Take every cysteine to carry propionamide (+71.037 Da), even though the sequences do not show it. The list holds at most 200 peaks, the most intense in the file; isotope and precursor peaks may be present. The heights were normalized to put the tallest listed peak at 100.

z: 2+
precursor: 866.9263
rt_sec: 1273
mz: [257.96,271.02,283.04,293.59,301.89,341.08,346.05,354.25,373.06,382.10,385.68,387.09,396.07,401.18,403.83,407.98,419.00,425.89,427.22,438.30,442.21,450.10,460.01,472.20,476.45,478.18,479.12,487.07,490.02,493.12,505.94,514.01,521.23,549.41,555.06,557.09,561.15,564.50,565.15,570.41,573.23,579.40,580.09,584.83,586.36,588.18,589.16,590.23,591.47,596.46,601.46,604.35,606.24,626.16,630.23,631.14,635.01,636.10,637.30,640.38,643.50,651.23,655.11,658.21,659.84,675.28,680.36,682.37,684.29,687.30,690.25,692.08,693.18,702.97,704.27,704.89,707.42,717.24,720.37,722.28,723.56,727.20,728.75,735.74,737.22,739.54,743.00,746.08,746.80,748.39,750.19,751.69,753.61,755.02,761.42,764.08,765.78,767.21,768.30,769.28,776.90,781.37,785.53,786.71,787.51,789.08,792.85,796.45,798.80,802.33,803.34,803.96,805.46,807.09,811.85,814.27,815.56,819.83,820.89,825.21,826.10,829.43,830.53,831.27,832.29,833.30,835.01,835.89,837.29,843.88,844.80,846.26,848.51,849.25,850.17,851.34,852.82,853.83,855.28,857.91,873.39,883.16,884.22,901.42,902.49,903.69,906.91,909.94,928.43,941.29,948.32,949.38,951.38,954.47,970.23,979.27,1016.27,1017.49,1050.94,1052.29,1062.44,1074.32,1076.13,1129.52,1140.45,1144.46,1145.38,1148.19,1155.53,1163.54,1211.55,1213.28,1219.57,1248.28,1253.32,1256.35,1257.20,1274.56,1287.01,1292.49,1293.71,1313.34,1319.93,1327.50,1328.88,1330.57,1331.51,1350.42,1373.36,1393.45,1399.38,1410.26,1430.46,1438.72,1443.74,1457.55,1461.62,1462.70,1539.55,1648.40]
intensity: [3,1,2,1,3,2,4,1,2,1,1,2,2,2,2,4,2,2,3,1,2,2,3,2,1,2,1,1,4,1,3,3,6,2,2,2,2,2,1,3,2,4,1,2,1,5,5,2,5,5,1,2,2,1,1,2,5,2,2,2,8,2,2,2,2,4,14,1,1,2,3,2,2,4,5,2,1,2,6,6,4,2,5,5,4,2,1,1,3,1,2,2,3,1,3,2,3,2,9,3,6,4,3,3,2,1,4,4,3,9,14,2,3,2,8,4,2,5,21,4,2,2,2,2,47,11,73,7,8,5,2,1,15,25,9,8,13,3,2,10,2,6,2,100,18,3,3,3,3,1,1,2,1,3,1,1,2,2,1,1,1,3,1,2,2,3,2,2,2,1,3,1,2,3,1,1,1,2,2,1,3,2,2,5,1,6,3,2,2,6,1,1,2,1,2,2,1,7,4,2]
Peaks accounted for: 570.41 is b6-H2O, 579.40 is y5, 588.18 is b6, 717.24 is b7, 814.27 is b8-H2O, 832.29 is b8, 833.30 is b8 13C, 857.91 is precursor-H2O++, 901.42 is y8, 902.49 is y8 13C
Possible peptides:
1) AAM(+15.99)LGQEDPPQHGLPR | 0.99
Molecular formula: C73H117N23O24S; Precursor error: +1.0 ppm; Intensity explained: 23%; Cleavages seen: 4 of 15; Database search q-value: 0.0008; Species: Mus musculus; Measured neutral mass: 1731.838 Da; Order not shown by the fragments: A1-Q6, P9-Q11, H12-R16

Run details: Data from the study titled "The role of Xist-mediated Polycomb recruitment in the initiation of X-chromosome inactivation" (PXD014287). The sample under study is from Mus musculus. Digestion enzyme: trypsin. Acquired on LTQ Orbitrap Velos. Fragment masses are of low resolution, good to about 0.5 m/z.